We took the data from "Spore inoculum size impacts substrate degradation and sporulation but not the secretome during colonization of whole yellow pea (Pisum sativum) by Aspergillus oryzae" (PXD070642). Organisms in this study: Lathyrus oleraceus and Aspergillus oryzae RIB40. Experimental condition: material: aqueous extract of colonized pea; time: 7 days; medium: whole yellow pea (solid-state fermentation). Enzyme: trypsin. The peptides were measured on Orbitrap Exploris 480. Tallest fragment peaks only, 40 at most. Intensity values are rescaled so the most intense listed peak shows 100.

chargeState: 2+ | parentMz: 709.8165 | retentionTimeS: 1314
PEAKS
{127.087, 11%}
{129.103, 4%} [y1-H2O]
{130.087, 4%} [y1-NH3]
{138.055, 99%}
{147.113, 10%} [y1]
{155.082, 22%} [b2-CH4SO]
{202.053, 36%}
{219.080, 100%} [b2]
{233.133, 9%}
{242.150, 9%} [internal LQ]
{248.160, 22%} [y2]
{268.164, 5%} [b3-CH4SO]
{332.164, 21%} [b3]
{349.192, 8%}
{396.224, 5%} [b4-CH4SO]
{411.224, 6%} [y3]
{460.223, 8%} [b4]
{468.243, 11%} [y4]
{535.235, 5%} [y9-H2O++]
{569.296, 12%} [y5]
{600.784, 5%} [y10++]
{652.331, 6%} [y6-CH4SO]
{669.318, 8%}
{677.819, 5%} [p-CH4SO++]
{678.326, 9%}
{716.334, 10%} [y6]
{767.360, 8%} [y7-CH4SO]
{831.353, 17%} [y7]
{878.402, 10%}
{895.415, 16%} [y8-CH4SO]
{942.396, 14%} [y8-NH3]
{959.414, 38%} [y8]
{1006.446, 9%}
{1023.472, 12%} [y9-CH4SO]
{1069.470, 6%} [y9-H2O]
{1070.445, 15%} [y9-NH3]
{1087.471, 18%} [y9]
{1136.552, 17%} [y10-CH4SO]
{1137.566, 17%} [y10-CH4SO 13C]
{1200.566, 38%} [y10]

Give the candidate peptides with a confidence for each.
AM(ox)LQQDM(ox)TGYTK
Match confidence: 0.99
Lower-ranked matches: -

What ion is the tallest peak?
For m/z 219.080, the assignment is b2: the first 2 residues (AM), charge 1+.

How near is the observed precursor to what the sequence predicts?
Calculated m/z: 709.8182; error: -2.3 ppm.

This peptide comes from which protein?
Leucine aminopeptidase A (lapA, Q2U1F3, Aspergillus oryzae), residues 256 to 267.

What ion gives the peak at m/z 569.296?
m/z 569.296 is y5: the last 5 residues (TGYTK), charge 1+.